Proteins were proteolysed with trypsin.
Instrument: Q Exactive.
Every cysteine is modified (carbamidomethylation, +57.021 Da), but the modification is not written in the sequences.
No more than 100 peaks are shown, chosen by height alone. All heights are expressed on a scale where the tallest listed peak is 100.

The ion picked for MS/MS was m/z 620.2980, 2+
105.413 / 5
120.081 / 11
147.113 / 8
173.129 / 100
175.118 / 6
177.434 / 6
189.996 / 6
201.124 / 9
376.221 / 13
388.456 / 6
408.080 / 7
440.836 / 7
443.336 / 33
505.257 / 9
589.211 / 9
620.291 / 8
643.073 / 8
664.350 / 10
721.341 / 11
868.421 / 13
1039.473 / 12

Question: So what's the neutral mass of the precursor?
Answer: 1238.581 Da, found by subtracting 1.00728 from the m/z and multiplying the difference by 2.

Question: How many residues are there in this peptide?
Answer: 12 amino acid residues.

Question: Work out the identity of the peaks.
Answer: 147.113 -> y(1); 376.221 -> y(4); 505.257 -> y(5); 721.341 -> y(7); 868.421 -> y(8); 1039.473 -> y(10); 201.124 -> b(2); 173.129 -> a(2); 120.081 -> imm F

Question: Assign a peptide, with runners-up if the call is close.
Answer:
1. SLGNFTDETGAK	99%

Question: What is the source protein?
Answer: Uncharacterized protein (HMPREF9195_02368, A0AA87TFG2, Treponema medium), residues 237 to 248.

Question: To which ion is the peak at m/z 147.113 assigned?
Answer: The signal at m/z 147.113 corresponds to y(1), namely the last residue (K), charge 1+.

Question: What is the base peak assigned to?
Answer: The ion a(2) gives the peak at m/z 173.129; it corresponds to the first 2 residues (SL), charge 1+, minus CO.